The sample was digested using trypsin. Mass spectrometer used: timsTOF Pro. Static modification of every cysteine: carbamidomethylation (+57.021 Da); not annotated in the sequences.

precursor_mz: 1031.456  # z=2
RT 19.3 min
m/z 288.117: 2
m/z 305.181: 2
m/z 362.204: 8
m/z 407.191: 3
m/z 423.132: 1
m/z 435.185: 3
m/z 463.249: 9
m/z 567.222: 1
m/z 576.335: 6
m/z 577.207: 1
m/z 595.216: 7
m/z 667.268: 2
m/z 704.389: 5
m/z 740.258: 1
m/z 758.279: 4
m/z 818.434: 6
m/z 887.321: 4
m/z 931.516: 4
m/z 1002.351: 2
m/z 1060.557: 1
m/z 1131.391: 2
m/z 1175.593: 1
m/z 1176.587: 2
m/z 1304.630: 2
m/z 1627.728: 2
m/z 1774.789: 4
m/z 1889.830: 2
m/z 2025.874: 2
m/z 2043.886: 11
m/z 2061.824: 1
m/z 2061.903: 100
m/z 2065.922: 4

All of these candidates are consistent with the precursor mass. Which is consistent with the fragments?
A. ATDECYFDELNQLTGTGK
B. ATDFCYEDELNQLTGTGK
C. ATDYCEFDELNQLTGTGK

Best fit: B
Looking at matched b and y ions, we get 16 for A, 20 for B and 16 for C.

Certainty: very strong
Fragment annotation:
m/z 305.181: y(3)+ +TGK
m/z 362.204: y(4)+ +G
m/z 463.249: y(5)+ +T
m/z 576.335: y(6)+ +L
m/z 704.389: y(7)+ +Q
m/z 818.434: y(8)+ +N
m/z 931.516: y(9)+ +L
m/z 1060.557: y(10)+ +E
m/z 1175.593: y(11)+ +D
m/z 1304.630: y(12)+ +E
m/z 1627.728: y(14)+ +CY
m/z 1774.789: y(15)+ +F
m/z 1889.830: y(16)+ +D
m/z 288.117: b(3)+ +ATD
m/z 435.185: b(4)+ +F
m/z 595.216: b(5)+ +C
m/z 758.279: b(6)+ +Y
m/z 887.321: b(7)+ +E
m/z 1002.351: b(8)+ +D
m/z 1131.391: b(9)+ +E
m/z 577.207: b(5)-H2O+
m/z 407.191: a(4)+
m/z 567.222: a(5)+
m/z 2061.903: prec+
m/z 423.132: int. DFC